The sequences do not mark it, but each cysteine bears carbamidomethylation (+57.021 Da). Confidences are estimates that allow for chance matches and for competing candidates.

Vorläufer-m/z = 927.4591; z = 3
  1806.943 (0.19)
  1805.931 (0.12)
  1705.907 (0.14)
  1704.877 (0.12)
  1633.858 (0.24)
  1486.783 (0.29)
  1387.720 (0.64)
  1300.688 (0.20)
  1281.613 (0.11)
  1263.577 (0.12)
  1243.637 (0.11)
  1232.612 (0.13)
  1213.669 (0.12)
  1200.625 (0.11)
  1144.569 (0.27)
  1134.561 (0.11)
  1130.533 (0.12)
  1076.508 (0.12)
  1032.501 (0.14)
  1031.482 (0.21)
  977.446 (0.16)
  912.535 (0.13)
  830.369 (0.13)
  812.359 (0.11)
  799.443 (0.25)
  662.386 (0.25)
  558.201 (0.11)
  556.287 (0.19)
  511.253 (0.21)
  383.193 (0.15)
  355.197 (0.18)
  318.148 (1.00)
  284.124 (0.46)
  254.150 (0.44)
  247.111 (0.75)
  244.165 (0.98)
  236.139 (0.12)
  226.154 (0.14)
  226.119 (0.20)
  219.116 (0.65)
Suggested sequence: M[+15.9949]VAPADVQM[+15.9949]TAFVSSSDVLHSFALPK
Match probability: 99%
Modified residues: oxidation on M1 and oxidation on M9 | Elemental formula: C123H194N30O39S2 | Error: -0.2 ppm | Backbone bonds with an ion: 11 of 25 | Measured neutral mass: 2779.355 Da | Order not fixed by the main ion series: M1-V2, P4-M9, T10-A11, S15-V18, S21-L24, P25-K26
Fragment ions:
m/z 244.165: y2
m/z 662.386: y6
m/z 799.443: y7
m/z 912.535: y8
m/z 1300.688: y12
m/z 1387.720: y13
m/z 1486.783: y14
m/z 1633.858: y15
m/z 1805.931: y17
m/z 247.111: b2
m/z 318.148: b3
m/z 226.154: y2-H2O
m/z 1032.501: y19-NH3(2+)
m/z 254.150: b3-CH4SO
m/z 219.116: a2
m/z 284.124: internal PAD
m/z 383.193: internal PADV
m/z 511.253: internal PADVQ
m/z 1806.943: y17 M+1

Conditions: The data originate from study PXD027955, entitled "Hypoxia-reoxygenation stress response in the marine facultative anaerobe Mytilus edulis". Sample source (organism): Mytilus edulis. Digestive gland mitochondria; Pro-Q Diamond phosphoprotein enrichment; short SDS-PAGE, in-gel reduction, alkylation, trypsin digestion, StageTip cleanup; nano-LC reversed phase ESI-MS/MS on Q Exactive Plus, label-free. Sample details: material: digestive gland mitochondria; extract: phosphoprotein enrichment; treatment: normoxic control. Digest: trypsin.